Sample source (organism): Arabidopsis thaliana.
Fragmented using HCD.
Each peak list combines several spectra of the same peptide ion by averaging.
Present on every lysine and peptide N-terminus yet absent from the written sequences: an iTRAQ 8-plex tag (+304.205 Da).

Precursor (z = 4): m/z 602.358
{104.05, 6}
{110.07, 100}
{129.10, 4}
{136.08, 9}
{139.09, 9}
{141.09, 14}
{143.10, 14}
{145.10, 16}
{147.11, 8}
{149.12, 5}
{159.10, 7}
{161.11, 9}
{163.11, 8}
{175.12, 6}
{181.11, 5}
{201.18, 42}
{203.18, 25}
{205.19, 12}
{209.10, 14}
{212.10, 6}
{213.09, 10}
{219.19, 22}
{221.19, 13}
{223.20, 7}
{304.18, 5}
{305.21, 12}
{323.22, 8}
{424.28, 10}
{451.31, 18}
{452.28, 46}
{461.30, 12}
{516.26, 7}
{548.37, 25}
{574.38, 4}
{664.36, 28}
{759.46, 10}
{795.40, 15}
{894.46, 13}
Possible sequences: {"FPDMVHALKPNPK": "99%"}
Monoisotopic mass: 2405.4021 Da | Bond coverage: 8 of 12
Explained peaks: Imm-M 104.05 | Imm-H 110.07 | internal HA-CO 181.11 | internal HA 209.10 | internal PN 212.10 | internal PD 213.09 | cleaved tag 305.21 | a1+ 424.28 | y1+ 451.31 | b1+ 452.28 | b6++ 516.26 | y2+ 548.37 | b3+ 664.36 | y4+ 759.46 | b4+ 795.40 | b5+ 894.46